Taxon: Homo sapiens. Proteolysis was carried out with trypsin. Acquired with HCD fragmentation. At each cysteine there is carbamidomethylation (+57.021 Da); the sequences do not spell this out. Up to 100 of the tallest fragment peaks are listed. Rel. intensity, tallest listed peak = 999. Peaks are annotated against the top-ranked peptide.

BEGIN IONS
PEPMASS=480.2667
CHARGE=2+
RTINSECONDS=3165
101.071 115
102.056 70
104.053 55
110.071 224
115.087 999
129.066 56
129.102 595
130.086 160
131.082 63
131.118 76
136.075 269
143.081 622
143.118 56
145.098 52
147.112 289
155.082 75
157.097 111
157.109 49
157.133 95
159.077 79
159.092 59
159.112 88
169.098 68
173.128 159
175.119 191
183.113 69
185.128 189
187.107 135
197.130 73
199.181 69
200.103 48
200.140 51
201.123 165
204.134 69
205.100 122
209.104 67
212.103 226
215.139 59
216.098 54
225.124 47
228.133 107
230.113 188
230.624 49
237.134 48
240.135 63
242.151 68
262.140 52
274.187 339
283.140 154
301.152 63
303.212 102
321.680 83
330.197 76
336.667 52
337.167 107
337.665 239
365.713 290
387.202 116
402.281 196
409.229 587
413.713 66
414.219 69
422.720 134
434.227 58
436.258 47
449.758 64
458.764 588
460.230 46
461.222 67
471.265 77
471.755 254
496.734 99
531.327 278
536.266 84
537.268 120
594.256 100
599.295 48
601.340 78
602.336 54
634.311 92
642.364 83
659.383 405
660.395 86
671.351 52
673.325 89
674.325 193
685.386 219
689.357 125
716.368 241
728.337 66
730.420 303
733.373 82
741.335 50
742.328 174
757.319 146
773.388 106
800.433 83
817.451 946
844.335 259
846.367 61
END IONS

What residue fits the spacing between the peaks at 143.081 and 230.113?
A gap of 87.032 fits serine (S), residue mass 87.032.

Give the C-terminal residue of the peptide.
Residue: lysine (K).

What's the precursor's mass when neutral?
It comes to 958.519 Da, via (m/z − 1.00728) × 2.

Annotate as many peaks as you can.
147.112: y1 +K, 303.212: y2 +R, 402.281: y3 +V, 531.327: y4 +E, 659.383: y5 +Q, 330.197: y5(2+), 730.420: y6 +A, 365.713: y6(2+), 817.451: y7 +S, 409.229: y7(2+), 143.081: b1 +(+43.01)-V, 230.113: b2 +S, 301.152: b3 +A, 129.102: y1-H2O, 130.086: y1-NH3, 321.680: y5-NH3(2+), 212.103: b2-H2O, 283.140: b3-H2O, 115.087: a1, 471.265: precursor-H2O(2+), 471.755: precursor-NH3(2+), 131.082: int(SA-CO), 159.077: int(SA), 200.103: int(AQ), 101.071: immonium Q, 102.056: immonium E

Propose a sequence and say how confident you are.
(+43.01)-VSAQEVRK
Posterior probability: 99%

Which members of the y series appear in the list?
y1, y2, y3, y4, y5, y6 and y7.

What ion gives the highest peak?
That's a1 at m/z 115.087, in other words the first residue (V), charge 1+, minus CO.